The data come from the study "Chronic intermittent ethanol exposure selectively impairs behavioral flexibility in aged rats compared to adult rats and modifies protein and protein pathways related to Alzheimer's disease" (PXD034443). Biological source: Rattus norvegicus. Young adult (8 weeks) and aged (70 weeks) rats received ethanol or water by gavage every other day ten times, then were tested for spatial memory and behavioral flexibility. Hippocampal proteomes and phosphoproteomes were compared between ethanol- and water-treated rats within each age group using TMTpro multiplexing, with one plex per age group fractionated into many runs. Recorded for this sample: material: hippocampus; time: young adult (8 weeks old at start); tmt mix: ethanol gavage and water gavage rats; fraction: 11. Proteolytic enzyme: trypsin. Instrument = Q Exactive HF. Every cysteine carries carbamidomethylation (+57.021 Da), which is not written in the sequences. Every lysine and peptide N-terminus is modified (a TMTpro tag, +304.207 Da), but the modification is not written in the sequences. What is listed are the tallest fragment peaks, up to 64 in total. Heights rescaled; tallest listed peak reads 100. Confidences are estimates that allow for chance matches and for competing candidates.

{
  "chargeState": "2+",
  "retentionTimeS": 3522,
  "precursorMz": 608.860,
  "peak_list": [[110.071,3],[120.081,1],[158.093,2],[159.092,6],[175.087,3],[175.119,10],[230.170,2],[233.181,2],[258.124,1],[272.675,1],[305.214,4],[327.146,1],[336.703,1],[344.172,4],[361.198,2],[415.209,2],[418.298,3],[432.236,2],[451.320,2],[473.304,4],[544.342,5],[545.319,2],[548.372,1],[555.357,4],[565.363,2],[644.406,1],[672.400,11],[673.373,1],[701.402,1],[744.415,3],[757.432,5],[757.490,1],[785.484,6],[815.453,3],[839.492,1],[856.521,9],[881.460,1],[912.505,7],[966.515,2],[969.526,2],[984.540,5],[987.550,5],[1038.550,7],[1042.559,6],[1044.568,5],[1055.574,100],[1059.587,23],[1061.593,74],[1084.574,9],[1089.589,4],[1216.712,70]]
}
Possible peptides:
  PAAQLAWR 99%
Matched intensity: 34% | Cleavages seen: 7 of 7 | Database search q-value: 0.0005 | Protein: Cell adhesion molecule 3 (Cadm3, Q1WIM3) | Protein positions: 157-164 | Species: Rattus norvegicus | Residues whose order the peaks leave open: none
Peaks accounted for: {"175.119": "y1", "361.198": "y2", "432.236": "y3", "545.319": "y4", "673.373": "y5", "744.415": "y6", "815.453": "y7", "473.304": "b2", "544.342": "b3", "672.400": "b4", "785.484": "b5", "856.521": "b6", "158.093": "y1-NH3", "344.172": "y2-NH3", "415.209": "y3-NH3", "839.492": "b6-NH3", "644.406": "a4", "757.490": "a5", "1216.712": "precursor", "159.092": "W immonium", "305.214": "cleaved tag"}